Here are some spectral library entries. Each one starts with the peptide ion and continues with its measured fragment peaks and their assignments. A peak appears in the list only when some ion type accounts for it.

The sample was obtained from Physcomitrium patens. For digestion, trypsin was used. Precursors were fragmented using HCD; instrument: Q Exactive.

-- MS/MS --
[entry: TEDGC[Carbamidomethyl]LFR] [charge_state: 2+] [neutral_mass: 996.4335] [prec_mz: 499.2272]
m/z	Relative intensity	assignment
102.0555	46	imm E
120.0809	39	imm F
175.1194	30	y1
203.1022	86	a2
231.0977	27	b2
322.1848	21	y2
435.2706	11	y3
652.3271	45	y5
767.3524	100	y6
896.4047	13	y7
Reliability: very strong, 99%